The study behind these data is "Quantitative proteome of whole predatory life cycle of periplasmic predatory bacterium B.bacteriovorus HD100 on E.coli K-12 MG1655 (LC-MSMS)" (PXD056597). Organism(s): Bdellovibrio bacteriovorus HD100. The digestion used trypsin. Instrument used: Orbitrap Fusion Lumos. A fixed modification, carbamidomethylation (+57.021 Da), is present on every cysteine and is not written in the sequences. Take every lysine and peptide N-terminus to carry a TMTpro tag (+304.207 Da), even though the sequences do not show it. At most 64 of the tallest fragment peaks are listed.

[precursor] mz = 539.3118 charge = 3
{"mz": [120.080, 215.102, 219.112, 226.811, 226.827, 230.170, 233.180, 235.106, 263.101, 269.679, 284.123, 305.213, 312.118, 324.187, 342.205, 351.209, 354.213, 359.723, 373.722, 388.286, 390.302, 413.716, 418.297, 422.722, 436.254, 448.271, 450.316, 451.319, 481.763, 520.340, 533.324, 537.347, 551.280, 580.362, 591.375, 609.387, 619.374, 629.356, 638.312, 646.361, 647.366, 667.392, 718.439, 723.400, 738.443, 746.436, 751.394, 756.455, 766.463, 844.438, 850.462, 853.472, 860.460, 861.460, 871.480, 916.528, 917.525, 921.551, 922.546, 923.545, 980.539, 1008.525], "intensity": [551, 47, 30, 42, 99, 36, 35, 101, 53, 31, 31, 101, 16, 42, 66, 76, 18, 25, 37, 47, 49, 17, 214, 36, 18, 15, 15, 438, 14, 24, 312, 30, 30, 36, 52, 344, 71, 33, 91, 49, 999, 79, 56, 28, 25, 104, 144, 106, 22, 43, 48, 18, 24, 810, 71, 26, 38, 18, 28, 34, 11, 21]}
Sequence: MDSLVVSEK, 99%
Molecular formula: C58[13C]14H124N12[15N]4O22S; Precursor mass error: -0.8 ppm; Protein match: 4'-phosphopantetheinyl transferase domain-containing protein (Bd3736, Q6MH27); Order not fixed by the main ion series: none
What each peak is:
305.213 whole tag
436.254 b1
451.319 y1
533.324 y7++
551.280 b2
580.362 y2
638.312 b3
667.392 y3
723.400 a4
751.394 b4
766.463 y4
850.462 b5